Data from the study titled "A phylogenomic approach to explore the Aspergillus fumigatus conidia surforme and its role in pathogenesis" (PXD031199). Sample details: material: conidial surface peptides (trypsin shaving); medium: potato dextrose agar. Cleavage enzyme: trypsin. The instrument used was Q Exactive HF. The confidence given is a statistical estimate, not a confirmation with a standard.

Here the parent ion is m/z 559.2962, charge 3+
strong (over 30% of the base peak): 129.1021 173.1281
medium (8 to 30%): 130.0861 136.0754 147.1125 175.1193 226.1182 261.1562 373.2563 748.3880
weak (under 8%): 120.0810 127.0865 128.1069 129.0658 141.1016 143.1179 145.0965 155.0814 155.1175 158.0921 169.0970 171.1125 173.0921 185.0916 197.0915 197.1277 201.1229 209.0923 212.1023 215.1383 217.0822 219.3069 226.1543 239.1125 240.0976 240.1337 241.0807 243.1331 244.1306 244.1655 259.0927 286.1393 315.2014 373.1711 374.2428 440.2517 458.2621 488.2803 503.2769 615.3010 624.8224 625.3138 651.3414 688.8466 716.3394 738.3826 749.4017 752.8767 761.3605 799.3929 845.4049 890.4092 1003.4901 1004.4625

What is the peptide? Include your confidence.
TVKESKIEEEELNK (prob. 0.99)

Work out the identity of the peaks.
  147.1125 y(1)
  261.1562 y(2)
  374.2428 y(3)
  503.2769 y(4)
  761.3605 y(6)
  890.4092 y(7)
  1003.4901 y(8)
  738.3826 y(12)++
  201.1229 b(2)
  458.2621 b(4)
  129.1021 y(1)-H2O
  130.0861 y(1)-NH3
  244.1306 y(2)-NH3
  615.3010 y(5)-NH3
  440.2517 b(4)-H2O
  173.1281 a(2)

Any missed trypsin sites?
Cleavage did not occur after K3 and K6; the total is 2.

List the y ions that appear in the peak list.
y1, y2, y3, y4, y6, y7, y8 and y12.